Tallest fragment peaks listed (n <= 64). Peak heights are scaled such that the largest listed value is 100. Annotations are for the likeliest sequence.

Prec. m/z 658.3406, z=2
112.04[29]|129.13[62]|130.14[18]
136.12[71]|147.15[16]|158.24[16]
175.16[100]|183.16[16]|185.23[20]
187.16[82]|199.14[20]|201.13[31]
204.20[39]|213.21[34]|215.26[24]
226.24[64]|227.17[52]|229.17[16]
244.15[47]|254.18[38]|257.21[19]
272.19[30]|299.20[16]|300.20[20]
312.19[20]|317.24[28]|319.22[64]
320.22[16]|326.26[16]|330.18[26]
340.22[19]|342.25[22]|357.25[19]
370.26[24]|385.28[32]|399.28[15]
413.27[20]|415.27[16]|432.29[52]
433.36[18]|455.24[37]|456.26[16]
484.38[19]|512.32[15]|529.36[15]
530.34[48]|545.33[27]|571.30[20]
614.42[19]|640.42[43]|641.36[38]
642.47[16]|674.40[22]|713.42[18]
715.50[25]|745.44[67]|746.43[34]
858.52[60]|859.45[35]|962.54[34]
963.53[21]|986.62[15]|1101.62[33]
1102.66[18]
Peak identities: 175.16 -> y1 +R, 713.42 -> y7, 456.26 -> b4, 674.40 -> b6 +M[+15.9949]A, 129.13 -> a1, 244.15 -> a2, 357.25 -> a3, 254.18 -> b2-H2O or y2-H2O, 272.19 -> b2 or y2, 385.28 -> y3 or b3, 571.30 -> b11++ or y11-H2O++
Peptide call: RDIAM[+15.9949]AEAGIPR
Conf.: 65%
Alternatives: DQIVDLTVGNNK (20%)
Precursor neutral mass: 1314.667 Da

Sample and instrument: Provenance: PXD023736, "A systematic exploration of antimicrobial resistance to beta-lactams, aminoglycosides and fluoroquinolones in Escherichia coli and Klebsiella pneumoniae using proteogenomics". Species sampled: Escherichia coli. Cleavage enzyme: trypsin. Instrument and fragmentation method: Orbitrap Fusion Lumos, HCD. Fragment m/z values are accurate only to about 0.5.